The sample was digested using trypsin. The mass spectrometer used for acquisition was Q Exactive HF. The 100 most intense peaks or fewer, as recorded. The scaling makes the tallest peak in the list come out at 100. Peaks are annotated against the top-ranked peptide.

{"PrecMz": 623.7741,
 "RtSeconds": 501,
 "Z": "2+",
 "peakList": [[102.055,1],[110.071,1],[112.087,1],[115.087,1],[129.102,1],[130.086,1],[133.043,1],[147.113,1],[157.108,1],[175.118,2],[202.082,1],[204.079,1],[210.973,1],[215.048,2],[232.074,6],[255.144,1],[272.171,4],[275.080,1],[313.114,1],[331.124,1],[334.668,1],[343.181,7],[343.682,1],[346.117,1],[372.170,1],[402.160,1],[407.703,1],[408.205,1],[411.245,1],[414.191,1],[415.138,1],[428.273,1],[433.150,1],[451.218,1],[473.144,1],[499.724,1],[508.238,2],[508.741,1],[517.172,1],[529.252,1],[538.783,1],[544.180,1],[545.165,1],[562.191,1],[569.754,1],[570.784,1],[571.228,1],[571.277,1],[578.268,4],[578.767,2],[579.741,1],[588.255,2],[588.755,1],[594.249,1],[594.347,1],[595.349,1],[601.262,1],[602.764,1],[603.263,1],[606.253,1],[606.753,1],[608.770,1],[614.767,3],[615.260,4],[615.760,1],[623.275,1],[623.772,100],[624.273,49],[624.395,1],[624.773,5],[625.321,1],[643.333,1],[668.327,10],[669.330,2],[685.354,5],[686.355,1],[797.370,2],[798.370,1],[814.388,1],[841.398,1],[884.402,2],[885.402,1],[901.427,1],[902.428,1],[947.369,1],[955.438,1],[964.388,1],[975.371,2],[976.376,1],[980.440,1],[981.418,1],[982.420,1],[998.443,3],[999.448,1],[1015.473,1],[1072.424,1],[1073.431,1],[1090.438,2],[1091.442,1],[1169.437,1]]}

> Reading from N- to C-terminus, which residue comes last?
The residue is arginine (R).

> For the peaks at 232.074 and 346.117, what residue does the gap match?
gap=114.043; residue=asparagine (N); residue mass=114.043

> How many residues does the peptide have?
10 residues.

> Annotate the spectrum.
175.118 y_1, 272.171 y_2, 428.273 y_3, 685.354 y_5, 343.181 y_5^2, 407.703 y_6^2, 901.427 y_7, 451.218 y_7^2, 1015.473 y_8, 508.238 y_8^2, 588.255 y_9^2, 232.074 b_2, 346.117 b_3, 433.150 b_4, 562.191 b_5, 975.371 b_8, 1072.424 b_9, 157.108 y_1-18, 255.144 y_2-17, 411.245 y_3-17, 571.277 y_4-17, 668.327 y_5-17, 334.668 y_5-17^2, 797.370 y_6-17, 884.402 y_7-17, 998.443 y_8-17, 499.724 y_8-17^2, 579.741 y_9-17^2, 415.138 b_4-18, 544.180 b_5-18, 545.165 b_5-17, 204.079 a_2, 614.767 precursor-18^2, 615.260 precursor-17^2, 623.772 precursor^2, 202.082 int. NS, 275.080 int. C[Carbamidomethyl]N, 313.114 int. NSE-18, 331.124 int. NSE, 414.191 int. PC[Carbamidomethyl]R, 102.055 E immonium, 112.087 R-17 immonium, 133.043 C(cam) immonium, 343.682 y_5^2 M+1, 408.205 y_6^2 M+1, 508.741 y_8^2 M+1, 588.755 y_9^2 M+1, 615.760 precursor-17^2 M+1, 624.273 precursor^2 M+1, 624.773 precursor^2 M+2, 669.330 y_5-17 M+1, 686.355 y_5 M+1, 798.370 y_6-17 M+1, 885.402 y_7-17 M+1, 902.428 y_7 M+1, 976.376 b_8 M+1, 999.448 y_8-17 M+1, 1073.431 b_9 M+1

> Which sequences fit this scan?
AC[Carbamidomethyl]NSEPC[Carbamidomethyl]RPR
Match confidence: 99%

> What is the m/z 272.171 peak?
m/z 272.171, ion y_2, the last 2 residues (PR), charge 1+.